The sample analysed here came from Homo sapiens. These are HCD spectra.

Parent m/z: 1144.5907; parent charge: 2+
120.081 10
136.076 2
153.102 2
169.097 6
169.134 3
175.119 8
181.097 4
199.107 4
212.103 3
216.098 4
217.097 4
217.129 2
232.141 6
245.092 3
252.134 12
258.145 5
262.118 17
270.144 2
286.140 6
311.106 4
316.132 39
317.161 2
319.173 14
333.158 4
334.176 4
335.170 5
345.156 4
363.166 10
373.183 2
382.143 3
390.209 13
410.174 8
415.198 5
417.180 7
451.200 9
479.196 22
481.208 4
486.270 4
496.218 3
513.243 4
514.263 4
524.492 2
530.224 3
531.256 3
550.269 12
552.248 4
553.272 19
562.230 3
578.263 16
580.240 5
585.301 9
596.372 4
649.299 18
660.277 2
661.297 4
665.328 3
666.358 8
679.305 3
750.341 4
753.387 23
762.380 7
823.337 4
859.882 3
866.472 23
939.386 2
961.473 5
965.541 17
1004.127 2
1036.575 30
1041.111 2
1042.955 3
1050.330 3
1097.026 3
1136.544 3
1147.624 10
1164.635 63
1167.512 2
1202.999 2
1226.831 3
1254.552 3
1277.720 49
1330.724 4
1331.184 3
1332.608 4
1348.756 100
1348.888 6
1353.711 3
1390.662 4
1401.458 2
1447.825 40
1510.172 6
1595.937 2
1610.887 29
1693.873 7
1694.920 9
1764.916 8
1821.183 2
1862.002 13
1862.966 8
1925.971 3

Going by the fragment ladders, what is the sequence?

The precursor at m/z 1144.5907 with charge 2+ has a neutral mass of 2287.167 Da.

The y-ion series, read from the C-terminus, with a start of 19.018 (water plus a proton):
y1 175.119: +156.101 = R
y2 232.141: +57.022 = G
y3 319.173: +87.032 = S
y4 390.209: +71.036 = A
y5 553.272: +163.063 = Y
y6 666.358: +113.086 = L/I
y7 753.387: +87.029 = S
y8 866.472: +113.085 = L/I
y9 965.541: +99.069 = V
y10 1036.575: +71.034 = A
y11 1164.635: +128.060 = Q
y12 1277.720: +113.085 = L/I
y13 1348.756: +71.036 = A
y14 1447.825: +99.069 = V
y15 1610.887: +163.062 = Y
Gap from the last y ion to MH+: 677.29 = an unassigned stretch

Series: b; read from: N-terminus; start: a proton (1.007):
b2 262.118: +261.111 = a gap consistent with F + N
b3 363.166: +101.048 = T
b5 531.256: +168.090 = a gap consistent with A + P

Given the precursor mass, the b ion at 531.256 and the y ion at 1610.887 break bonds that are 147.04 apart: M(+15.99)

Together the steps give [261.111]T[168.090]M(+15.99)YVALQAVLSLYASGR, with each open stretch written as its mass. Any L could be I.

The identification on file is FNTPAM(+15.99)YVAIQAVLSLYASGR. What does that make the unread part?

261.111 Da is FN, whose residues add up to 261.111.
168.090 Da is PA, whose residues add up to 168.090.
Peptide mass: 2287.167 Da (calculated).

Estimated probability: 99%
Explained peaks: 1348.756 is y13, 1164.635 is y11, 1277.720 is y12, 1447.825 is y14, 316.132 is int(PAM(+15.99)), 1036.575 is y10, 1610.887 is y15, 866.472 is y8, 753.387 is y7, 479.196 is int(PAM(+15.99)Y), 553.272 is y5, 649.299 is int(PAM(+15.99)YVA), 965.541 is y9, 262.118 is b2, 578.263 is int(PAM(+15.99)YV), 319.173 is y3, 390.209 is y4, 252.134 is int(TPA-H2O), 120.081 is imm F, 363.166 is b3, 175.119 is y1, 666.358 is y6, 410.174 is int(M(+15.99)YV), 417.180 is int(TPAM(+15.99)), 169.097 is int(PA), 232.141 is y2, 335.170 is a3, 199.107 is int(TP), 181.097 is int(TP-H2O), 216.098 is int(NT), 481.208 is int(AM(+15.99)YV), 823.337 is b7-H2O, 334.176 is int(YVA), 311.106 is int(M(+15.99)Y), 345.156 is b3-H2O, 513.243 is b5-H2O, 382.143 is int(AM(+15.99)Y), 245.092 is b2-NH3, 531.256 is b5, 270.144 is int(TPA), 136.076 is imm Y, 660.277 is b6-H2O, 373.183 is y4-NH3